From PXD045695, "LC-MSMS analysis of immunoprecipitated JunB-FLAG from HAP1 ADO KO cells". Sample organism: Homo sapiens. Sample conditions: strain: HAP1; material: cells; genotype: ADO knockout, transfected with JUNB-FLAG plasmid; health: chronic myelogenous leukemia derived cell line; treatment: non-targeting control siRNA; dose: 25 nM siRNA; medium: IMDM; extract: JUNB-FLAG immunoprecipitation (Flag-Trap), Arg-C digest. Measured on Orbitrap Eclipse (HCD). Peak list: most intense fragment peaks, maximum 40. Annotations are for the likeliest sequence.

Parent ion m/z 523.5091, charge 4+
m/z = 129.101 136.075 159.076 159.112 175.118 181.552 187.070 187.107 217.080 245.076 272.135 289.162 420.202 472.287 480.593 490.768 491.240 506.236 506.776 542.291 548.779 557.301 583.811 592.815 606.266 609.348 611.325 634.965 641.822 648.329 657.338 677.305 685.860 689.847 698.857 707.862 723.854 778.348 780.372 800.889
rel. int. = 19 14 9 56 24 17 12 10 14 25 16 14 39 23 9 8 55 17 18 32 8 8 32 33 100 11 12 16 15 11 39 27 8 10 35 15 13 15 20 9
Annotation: 175.118 (y1 +R), 289.162 (y2 +N), 420.202 (y3 +M), 491.240 (y4 +A), 606.266 (y5 +D), 677.305 (y6 +A), 778.348 (y7 +T), 506.776 (b8++), 542.291 (b9++ +A), 592.815 (b10++ +T), 657.338 (b11++ +E), 707.862 (b12++ +T), 800.889 (b14++ +AD), 272.135 (y2-NH3), 583.811 (b10-H2O++), 648.329 (b11-H2O++), 698.857 (b12-H2O++), 159.076 (internal DA-CO), 187.070 (internal DA), 217.080 (internal ED-CO), 245.076 (internal ED)
First choice: KLQRELEDATETADAMNR (prob. 0.99)
Modified residues: none; Chemical formula: C84H143N27O33S; Theoretical neutral mass: 2090.0062 Da; Error: +0.5 ppm; Share of listed intensity explained: 66%; Backbone bonds with an ion: 10 of 17; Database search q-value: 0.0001; Source protein: Myosin-9 (MYH9, P35579); Residues: 1895-1912; Observed mass: 2090.007 Da